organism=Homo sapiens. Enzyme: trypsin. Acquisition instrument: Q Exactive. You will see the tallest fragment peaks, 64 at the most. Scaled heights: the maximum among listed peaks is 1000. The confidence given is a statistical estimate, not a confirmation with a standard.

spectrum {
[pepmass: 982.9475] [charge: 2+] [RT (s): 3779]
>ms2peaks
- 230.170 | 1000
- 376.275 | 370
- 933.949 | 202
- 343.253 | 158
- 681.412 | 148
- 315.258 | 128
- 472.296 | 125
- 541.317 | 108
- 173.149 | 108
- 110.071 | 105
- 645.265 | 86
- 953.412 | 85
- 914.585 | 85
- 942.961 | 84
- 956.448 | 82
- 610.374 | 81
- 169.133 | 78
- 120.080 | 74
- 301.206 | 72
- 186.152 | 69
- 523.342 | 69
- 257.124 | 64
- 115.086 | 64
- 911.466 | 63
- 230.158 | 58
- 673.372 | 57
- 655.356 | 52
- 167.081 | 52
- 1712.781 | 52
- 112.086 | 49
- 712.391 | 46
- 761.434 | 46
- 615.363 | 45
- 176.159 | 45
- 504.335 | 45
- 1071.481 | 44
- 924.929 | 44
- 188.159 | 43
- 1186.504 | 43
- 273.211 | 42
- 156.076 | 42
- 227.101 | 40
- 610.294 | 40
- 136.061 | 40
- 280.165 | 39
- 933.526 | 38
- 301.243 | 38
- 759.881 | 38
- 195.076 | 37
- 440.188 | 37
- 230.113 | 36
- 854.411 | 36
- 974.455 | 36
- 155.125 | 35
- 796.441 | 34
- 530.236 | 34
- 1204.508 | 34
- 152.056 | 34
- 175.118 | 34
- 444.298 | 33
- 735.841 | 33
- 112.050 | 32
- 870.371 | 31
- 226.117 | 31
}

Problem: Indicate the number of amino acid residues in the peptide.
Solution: Residue count: 13.

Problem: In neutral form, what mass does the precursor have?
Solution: 1963.880 Da, where the mass equals 2 times (m/z − 1.00728).

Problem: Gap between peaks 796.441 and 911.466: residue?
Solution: The residue mass of aspartate (D) is 115.027, which matches the gap of 115.025.

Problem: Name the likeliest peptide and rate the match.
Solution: [+229.1629]-IES[+79.9663]GNEDDDASFK[+229.1629]
Probability: 99%

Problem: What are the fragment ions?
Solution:
230.170: tag ion
376.275: y1
933.949: precursor-H3PO4++
343.253: b1
681.412: y4
315.258: a1
472.296: b2
541.317: b3-H3PO4
956.448: b7-H3PO4
610.374: y3
120.080: imm. F
523.342: y2
911.466: y6
1071.481: b8-H3PO4
1186.504: b9-H3PO4
796.441: y5
444.298: a2

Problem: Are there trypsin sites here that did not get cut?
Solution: Missed sites: 0.